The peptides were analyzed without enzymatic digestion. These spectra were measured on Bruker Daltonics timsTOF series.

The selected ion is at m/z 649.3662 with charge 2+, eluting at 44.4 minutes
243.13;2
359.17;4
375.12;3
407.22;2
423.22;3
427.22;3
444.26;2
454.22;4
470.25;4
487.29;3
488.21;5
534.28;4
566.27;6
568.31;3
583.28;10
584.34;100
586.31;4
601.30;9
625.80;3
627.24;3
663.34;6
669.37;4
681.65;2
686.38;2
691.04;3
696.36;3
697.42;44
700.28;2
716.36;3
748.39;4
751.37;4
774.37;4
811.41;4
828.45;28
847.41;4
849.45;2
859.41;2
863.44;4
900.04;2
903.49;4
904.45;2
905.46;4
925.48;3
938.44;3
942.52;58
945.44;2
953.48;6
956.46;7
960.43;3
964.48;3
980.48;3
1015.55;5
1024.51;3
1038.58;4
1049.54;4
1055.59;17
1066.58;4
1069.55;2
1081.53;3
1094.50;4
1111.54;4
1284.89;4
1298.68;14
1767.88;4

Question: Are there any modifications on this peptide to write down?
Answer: No modification to report.

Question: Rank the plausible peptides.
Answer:
1. ELINMIPAIQR (99%)

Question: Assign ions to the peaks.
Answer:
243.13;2 b2
359.17;4 int INM
375.12;3 n/a
407.22;2 n/a
423.22;3 n/a
427.22;3 n/a
444.26;2 n/a
454.22;4 n/a
470.25;4 b4
487.29;3 y4
488.21;5 n/a
534.28;4 n/a
566.27;6 n/a
568.31;3 n/a
583.28;10 b5-H2O
584.34;100 y5
586.31;4 n/a
601.30;9 b5
625.80;3 n/a
627.24;3 n/a
663.34;6 n/a
669.37;4 n/a
681.65;2 n/a
686.38;2 n/a
691.04;3 n/a
696.36;3 b6-H2O
697.42;44 y6
700.28;2 n/a
716.36;3 n/a
748.39;4 n/a
751.37;4 n/a
774.37;4 n/a
811.41;4 b7
828.45;28 y7
847.41;4 n/a
849.45;2 n/a
859.41;2 n/a
863.44;4 n/a
900.04;2 n/a
903.49;4 n/a
904.45;2 n/a
905.46;4 n/a
925.48;3 y8-NH3
938.44;3 n/a
942.52;58 y8
945.44;2 n/a
953.48;6 n/a
956.46;7 n/a
960.43;3 n/a
964.48;3 n/a
980.48;3 n/a
1015.55;5 n/a
1024.51;3 n/a
1038.58;4 y9-NH3
1049.54;4 n/a
1055.59;17 y9
1066.58;4 n/a
1069.55;2 n/a
1081.53;3 n/a
1094.50;4 n/a
1111.54;4 n/a
1284.89;4 n/a
1298.68;14 n/a
1767.88;4 n/a

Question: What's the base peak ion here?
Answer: Ion: y5. m/z: 584.34. Corresponds to the last 5 residues (PAIQR), charge 1+.

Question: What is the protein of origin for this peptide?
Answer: DmX-like protein 2 (DMXL2, Q8TDJ6), residues 1612 to 1622.

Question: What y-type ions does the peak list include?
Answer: y4, y5, y6, y7, y8 and y9.